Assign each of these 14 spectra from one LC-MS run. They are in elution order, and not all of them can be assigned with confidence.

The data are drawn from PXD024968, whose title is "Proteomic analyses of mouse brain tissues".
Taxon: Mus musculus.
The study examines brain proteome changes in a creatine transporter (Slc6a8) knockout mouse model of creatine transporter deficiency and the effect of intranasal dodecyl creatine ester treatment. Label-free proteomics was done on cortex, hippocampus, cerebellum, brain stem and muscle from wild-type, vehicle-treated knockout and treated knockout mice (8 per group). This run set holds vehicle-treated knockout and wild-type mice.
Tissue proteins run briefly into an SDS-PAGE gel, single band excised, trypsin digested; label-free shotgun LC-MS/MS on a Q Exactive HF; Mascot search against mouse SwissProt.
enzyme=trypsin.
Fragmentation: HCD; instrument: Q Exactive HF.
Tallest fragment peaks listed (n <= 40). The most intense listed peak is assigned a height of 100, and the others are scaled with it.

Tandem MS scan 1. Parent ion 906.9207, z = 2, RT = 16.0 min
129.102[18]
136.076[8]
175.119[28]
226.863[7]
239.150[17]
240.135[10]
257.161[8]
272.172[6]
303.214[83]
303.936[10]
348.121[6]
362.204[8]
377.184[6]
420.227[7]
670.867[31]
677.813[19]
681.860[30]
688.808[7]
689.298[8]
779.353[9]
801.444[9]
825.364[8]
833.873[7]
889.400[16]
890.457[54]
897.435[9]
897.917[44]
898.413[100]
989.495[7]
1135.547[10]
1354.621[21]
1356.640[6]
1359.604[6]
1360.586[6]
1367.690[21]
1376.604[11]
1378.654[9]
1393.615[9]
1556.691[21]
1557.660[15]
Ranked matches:
#1 QKYEETHAELEASQK, carrying a sodium ion in place of a proton (+21.982 Da) at an undetermined site | fairly confident
Peak identities:
m/z 898.413: prec-NH3++
m/z 897.917: prec-H2O++
m/z 1556.691: y13+
m/z 129.102: y1-H2O+
m/z 239.150: b2-H2O+
m/z 1376.604: y12-NH3+
m/z 1135.547: y10+
m/z 240.135: b2-NH3+
m/z 897.435: y8+
m/z 1393.615: y12+
m/z 779.353: b6+
m/z 825.364: b14-NH3++
m/z 362.204: y3+
m/z 136.076: imm. Y
m/z 257.161: b2+
m/z 688.808: y12-NH3++
m/z 420.227: b3+
m/z 833.873: b14++

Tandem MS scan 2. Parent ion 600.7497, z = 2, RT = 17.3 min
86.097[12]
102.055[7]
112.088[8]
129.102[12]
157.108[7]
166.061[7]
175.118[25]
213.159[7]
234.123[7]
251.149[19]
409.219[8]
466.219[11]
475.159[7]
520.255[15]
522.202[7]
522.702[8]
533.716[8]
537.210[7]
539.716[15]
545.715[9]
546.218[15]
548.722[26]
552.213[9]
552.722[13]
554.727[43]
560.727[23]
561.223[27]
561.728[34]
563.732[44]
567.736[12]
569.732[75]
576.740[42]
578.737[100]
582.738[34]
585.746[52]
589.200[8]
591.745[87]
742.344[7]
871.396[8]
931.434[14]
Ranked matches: not identified

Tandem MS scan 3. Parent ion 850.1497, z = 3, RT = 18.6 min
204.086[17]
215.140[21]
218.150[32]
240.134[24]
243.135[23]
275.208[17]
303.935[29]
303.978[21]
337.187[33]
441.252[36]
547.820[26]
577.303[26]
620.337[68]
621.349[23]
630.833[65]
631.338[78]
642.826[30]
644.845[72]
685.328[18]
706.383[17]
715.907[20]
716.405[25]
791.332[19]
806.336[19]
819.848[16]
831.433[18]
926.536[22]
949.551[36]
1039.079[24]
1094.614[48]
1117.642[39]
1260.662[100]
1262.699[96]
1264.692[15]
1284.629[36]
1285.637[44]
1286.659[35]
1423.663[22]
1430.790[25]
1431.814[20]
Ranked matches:
#1 DVKKPAAAPAPAPAPAPAPAKPKEEK picked at isotope +1 | tentative
Peak identities:
m/z 1094.614: y10+
m/z 1117.642: b12+
m/z 949.551: b10+
m/z 337.187: int. APAP
m/z 547.820: y10++
m/z 716.405: y14++ iso1
m/z 240.134: int. PAA
m/z 1039.079: y22++
m/z 926.536: y8+
m/z 715.907: y14++

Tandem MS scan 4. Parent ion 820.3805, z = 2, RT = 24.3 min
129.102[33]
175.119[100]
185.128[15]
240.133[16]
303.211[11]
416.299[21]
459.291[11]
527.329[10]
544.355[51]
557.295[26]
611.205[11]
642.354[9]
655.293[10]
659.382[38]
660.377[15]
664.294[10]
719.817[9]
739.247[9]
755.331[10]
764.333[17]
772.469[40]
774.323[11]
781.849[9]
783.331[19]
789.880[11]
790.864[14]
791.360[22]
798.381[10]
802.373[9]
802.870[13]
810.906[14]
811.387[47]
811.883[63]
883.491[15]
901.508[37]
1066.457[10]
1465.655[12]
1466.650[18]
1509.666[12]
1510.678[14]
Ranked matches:
#1 IAEKDEEIDQLKR plus an iron(III) ion in place of three protons (+52.911 Da), site not determined | fairly confident
Peak identities:
m/z 175.119: y1+
m/z 544.355: y4+
m/z 772.469: y6+
m/z 659.382: y5+
m/z 901.508: y7+
m/z 416.299: y3+
m/z 1466.650: b12+ iso1
m/z 185.128: b2+
m/z 883.491: y7-H2O+
m/z 1465.655: b12+
m/z 303.211: y2+
m/z 527.329: y4-NH3+
m/z 755.331: y12-NH3++
m/z 739.247: b6+
m/z 642.354: y5-NH3+

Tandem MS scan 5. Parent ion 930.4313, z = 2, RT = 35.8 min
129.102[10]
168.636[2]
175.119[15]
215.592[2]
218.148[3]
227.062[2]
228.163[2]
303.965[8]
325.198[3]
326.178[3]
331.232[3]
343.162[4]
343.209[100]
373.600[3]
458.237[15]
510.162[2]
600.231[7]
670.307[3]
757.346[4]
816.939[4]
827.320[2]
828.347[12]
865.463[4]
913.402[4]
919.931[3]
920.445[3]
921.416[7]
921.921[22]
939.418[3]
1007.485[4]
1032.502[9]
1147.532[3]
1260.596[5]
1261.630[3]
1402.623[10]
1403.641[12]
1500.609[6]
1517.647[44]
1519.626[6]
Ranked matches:
#1 NGKYDLDFKSPDDPAR and a sodium ion in place of a proton (+21.982 Da), position not fixed by the fragments | fairly confident
Peak identities:
m/z 343.209: y3+
m/z 1517.647: b13+
m/z 921.921: prec-NH3++
m/z 175.119: y1+
m/z 458.237: y4+
m/z 828.347: b7+
m/z 1402.623: b12+
m/z 1032.502: y9+
m/z 600.231: b5+
m/z 921.416: prec-H2O++
m/z 1500.609: b13-NH3+
m/z 757.346: y7+
m/z 1147.532: y10+
m/z 670.307: y6+
m/z 326.178: y3-NH3+
m/z 325.198: y3-H2O+

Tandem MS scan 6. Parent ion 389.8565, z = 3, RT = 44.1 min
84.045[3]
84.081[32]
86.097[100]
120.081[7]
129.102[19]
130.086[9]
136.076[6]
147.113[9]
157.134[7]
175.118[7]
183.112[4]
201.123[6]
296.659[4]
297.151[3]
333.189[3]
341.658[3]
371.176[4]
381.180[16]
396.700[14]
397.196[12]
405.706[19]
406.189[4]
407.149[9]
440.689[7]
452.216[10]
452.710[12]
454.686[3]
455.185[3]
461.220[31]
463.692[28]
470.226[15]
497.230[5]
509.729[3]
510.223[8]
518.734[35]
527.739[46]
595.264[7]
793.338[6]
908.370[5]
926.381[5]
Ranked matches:
#1 LDEAEQLALK, carrying a calcium ion in place of two protons (+37.947 Da) at an undetermined site | tentative
#2 LDEAEQIALK with a calcium ion in place of two protons (+37.947 Da) (unlocalised) | tentative
The sequence fits with Ile and with Leu.
Peak identities under the best match:
m/z 86.097: imm. L/I
m/z 527.739: y9++
m/z 518.734: y9-H2O++
m/z 84.081: imm. K-NH3
m/z 461.220: y8-H2O++
m/z 129.102: y1-H2O+
m/z 405.706: y7++
m/z 470.226: y8++
m/z 396.700: y7-H2O++
m/z 397.196: y7-NH3++
m/z 130.086: y1-NH3+
m/z 147.113: y1+
m/z 201.123: a2+
m/z 908.370: b8+
m/z 84.045: imm. E-H2O

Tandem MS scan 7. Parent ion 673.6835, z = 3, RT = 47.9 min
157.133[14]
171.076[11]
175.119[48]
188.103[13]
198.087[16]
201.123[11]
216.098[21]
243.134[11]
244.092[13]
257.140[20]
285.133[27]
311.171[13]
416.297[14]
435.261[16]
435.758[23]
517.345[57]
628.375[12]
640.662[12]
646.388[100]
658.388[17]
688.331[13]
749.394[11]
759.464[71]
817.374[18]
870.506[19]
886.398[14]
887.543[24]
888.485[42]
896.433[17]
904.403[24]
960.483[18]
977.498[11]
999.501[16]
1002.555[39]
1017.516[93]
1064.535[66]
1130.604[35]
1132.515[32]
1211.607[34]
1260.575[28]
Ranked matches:
#1 VKN[Ammonia-loss]AYEESLDQLETLKR | leaning
Peak identities:
m/z 646.388: y5+
m/z 759.464: y6+
m/z 517.345: y4+
m/z 175.119: y1+
m/z 1002.555: y8+
m/z 1132.515: b10+
m/z 1260.575: b11+
m/z 904.403: b8+
m/z 435.758: y7-NH3++
m/z 216.098: int. DQ-CO
m/z 870.506: y7-NH3+
m/z 960.483: y16++
m/z 817.374: b7+
m/z 896.433: y15++
m/z 435.261: y7-H2O++
m/z 886.398: b8-H2O+
m/z 416.297: y3+
m/z 688.331: b6+
m/z 244.092: int. DQ
m/z 640.662: y16+++
m/z 628.375: y5-H2O+
m/z 201.123: int. SL
m/z 243.134: int. LE

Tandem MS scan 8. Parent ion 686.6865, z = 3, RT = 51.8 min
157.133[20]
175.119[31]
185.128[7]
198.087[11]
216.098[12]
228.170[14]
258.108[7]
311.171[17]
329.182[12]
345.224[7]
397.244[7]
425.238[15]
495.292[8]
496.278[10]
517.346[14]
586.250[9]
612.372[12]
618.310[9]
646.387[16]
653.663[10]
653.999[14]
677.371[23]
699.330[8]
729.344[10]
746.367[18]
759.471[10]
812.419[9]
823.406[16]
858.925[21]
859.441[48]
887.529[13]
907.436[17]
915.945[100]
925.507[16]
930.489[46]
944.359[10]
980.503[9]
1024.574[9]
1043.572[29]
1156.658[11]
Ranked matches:
#1 VKNAYEESLDQLETLKR + a sodium ion in place of a proton (+21.982 Da) (site open) | fairly confident
Peak identities:
m/z 915.945: y15++
m/z 175.119: y1+
m/z 858.925: y14++
m/z 907.436: y15-NH3++
m/z 646.387: y5+
m/z 823.406: y13++
m/z 517.346: y4+
m/z 228.170: b2+
m/z 653.999: y16+++ iso1
m/z 887.529: y7+
m/z 653.663: y16+++
m/z 759.471: y6+

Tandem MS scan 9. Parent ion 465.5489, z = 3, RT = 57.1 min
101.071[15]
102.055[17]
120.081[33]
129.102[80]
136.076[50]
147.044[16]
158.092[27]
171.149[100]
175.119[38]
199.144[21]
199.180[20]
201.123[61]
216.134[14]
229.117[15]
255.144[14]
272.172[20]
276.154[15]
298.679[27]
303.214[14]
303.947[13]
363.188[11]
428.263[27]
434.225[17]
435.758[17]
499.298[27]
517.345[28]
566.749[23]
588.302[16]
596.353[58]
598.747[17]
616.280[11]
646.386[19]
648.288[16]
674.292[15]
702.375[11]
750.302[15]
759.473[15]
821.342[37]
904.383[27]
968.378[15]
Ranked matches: unidentified

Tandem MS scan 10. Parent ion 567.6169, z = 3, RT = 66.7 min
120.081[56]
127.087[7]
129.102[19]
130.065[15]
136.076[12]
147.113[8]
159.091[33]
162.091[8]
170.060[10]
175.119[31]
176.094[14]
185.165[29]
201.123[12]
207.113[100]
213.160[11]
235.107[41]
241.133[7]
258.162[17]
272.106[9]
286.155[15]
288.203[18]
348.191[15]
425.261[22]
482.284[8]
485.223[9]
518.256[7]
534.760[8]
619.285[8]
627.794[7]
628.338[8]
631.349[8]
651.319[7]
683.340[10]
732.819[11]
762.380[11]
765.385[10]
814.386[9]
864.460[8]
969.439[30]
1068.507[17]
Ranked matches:
#1 SFLVWVNEEDH[Carbamidomethyl]LR | tentative
#2 SFLVWVNE[Carbamidomethyl]EDHLR | doubtful
Localization is not certain.
Peak identities under the best match:
m/z 207.113: a2+
m/z 120.081: imm. F
m/z 235.107: b2+
m/z 159.091: imm. W
m/z 175.119: y1+
m/z 969.439: y7+
m/z 185.165: int. LV-CO
m/z 288.203: y2+
m/z 258.162: int. VW-CO
m/z 1068.507: y8+
m/z 348.191: b3+
m/z 286.155: int. VW
m/z 213.160: int. LV
m/z 485.223: y7++
m/z 482.284: y3+
m/z 619.285: y9-NH3++
m/z 534.760: y8++
m/z 627.794: y9++

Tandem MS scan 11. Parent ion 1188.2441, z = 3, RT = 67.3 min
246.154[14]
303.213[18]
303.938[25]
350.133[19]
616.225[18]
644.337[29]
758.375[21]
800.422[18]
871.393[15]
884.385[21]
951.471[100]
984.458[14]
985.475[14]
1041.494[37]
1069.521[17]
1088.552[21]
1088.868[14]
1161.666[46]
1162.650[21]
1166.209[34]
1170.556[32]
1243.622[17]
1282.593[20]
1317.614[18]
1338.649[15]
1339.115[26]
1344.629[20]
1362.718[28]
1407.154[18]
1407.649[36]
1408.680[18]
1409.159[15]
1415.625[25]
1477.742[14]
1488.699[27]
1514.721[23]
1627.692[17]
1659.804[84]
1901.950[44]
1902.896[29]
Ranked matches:
#1 FSDITKDSVHLTWEPPDDDGGSPLTGYVVEKR picked at isotope +2 | tentative
Peak identities:
m/z 951.471: y18++
m/z 1659.804: b14+
m/z 1161.666: y10+
m/z 1901.950: y18+
m/z 1362.718: y13+
m/z 350.133: b3+
m/z 303.213: y2+
m/z 1243.622: b11+
m/z 1477.742: y14+

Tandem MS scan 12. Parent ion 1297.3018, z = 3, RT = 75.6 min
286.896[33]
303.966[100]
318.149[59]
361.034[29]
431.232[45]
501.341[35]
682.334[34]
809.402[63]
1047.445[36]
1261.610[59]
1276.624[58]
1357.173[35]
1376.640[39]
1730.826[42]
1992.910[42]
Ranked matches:
#1 M[Oxidation]VALMQEKNDLQLQVQAEADGLADAEERC[Carbamidomethyl]DQLIK picked at isotope +1 | tentative
Peak identities:
m/z 809.402: y14++
m/z 318.149: b3+
m/z 1261.610: y10+
m/z 431.232: b4+
m/z 1376.640: y11+
m/z 1357.173: y24++
m/z 501.341: y4+

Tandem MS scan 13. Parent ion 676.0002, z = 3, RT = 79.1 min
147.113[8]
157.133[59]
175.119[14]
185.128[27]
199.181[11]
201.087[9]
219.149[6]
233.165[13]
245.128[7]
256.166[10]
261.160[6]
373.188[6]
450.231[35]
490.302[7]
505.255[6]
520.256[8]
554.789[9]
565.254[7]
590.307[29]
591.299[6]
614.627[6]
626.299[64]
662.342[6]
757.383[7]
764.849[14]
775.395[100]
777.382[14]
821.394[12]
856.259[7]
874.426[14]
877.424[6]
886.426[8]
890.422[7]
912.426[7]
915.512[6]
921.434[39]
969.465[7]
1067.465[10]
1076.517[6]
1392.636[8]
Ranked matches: none found

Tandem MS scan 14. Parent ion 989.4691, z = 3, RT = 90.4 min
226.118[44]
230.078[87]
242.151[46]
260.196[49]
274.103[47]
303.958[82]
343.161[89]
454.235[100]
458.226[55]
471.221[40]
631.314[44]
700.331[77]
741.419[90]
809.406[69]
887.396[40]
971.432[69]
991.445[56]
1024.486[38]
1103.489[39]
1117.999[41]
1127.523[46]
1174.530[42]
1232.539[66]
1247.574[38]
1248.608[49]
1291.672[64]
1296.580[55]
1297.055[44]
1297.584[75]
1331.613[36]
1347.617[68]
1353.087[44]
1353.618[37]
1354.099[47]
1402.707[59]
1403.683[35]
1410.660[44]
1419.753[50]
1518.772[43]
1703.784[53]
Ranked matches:
#1 NDLQLQVQAEADGLADAEERC[Carbamidomethyl]DQLIK and an aluminium ion in place of three protons (+23.958 Da), position not fixed by the fragments | tentative
Peak identities:
m/z 343.161: b3+
m/z 230.078: b2+
m/z 809.406: y14++
m/z 260.196: y2+
m/z 1248.608: y22++
m/z 1354.099: b24++
m/z 242.151: int. GLA
m/z 631.314: y10++
m/z 1410.660: b25++
m/z 471.221: b4+